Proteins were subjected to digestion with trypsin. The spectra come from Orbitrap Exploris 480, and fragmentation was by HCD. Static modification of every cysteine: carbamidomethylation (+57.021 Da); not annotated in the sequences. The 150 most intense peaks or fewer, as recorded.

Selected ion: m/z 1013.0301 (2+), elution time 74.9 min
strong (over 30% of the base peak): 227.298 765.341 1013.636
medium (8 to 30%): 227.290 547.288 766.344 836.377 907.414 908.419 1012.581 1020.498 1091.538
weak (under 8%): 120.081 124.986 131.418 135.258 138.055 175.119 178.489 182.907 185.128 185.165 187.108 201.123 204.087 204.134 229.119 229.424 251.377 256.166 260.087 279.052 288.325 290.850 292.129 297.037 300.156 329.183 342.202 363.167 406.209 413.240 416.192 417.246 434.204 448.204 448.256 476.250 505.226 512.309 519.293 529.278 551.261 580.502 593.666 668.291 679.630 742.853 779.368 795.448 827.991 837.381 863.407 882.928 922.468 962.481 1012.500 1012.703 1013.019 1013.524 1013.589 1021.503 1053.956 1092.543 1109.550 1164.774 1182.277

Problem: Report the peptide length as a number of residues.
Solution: It has 18 residues.

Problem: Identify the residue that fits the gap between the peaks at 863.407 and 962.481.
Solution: The observed gap, 99.074, agrees with the residue mass of valine (V), 99.068.

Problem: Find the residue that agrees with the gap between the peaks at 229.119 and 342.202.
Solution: A gap of 113.083 fits leucine or isoleucine (L/I), residue mass 113.084.

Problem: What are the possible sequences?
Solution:
* EVIAVYQLFVETTDVNGK	confident

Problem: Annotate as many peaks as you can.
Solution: 204.134 -> y2, 417.246 -> y4, 863.407 -> y8, 962.481 -> y9, 1109.550 -> y10, 229.119 -> b2, 342.202 -> b3, 413.240 -> b4, 512.309 -> b5, 187.108 -> y2-NH3, 1091.538 -> y10-H2O, 201.123 -> a2, 120.081 -> immonium F, 1092.543 -> y10-H2O isotope

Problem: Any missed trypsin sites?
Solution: No.